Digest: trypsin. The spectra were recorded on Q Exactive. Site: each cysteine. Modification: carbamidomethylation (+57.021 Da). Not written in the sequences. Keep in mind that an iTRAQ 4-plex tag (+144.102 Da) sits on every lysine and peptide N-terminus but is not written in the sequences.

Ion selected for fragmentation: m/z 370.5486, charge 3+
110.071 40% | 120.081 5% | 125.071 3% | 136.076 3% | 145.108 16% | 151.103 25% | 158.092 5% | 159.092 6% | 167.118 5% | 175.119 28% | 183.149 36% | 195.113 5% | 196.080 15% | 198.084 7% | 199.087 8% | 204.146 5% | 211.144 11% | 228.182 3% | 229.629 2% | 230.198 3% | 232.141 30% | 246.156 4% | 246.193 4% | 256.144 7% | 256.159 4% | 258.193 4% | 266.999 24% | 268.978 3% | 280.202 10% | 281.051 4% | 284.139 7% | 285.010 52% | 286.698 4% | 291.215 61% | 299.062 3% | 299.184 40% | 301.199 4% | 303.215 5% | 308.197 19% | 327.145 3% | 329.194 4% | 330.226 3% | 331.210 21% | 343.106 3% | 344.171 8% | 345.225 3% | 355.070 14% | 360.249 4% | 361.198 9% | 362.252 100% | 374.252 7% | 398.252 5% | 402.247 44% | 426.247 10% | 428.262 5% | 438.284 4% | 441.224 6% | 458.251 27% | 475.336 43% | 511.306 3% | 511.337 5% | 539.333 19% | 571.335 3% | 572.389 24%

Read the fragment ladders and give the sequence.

For precursor m/z 370.5486 and charge 3+: neutral mass 1108.624 Da.

Start at 19.018 (water plus a proton) and follow the y series from the C-terminus:
y1 175.119: +156.101 = R
y2 361.198: +186.079 = W
y3 458.251: +97.053 = P
y4 571.335: +113.084 = L/I
Delta mass, final y ion to intact peptide (MH+): 538.30 = a stretch that the mass alone does not identify

From a start of one proton (1.007), the b ions read from the N-terminal end:
b1 232.141: +231.134 = S with the terminal +144.10
b2 331.210: +99.069 = V
b3 402.247: +71.037 = A

Between the cleavages of b 402.247 and y 571.335, by the precursor mass: 137.06 = H

The peptide matched here is SVAHLPWR; its mass is calculated as 1108.626 Da. The masses do not tell L from I, so that choice is not read from the ladders.

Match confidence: firm
Annotation: b(3) = 402.25, imm. H = 110.07, b(1) = 232.14, y(1) = 175.12, y(3) = 458.25, b(2) = 331.21, tag ion = 145.11, y(2) = 361.20, y(2)-NH3 = 344.17, a(3) = 374.25, y(3)-NH3 = 441.22, imm. W = 159.09, y(1)-NH3 = 158.09, a(2) = 303.22, a(1) = 204.15, y(4) = 571.34, y(3)²⁺ = 229.63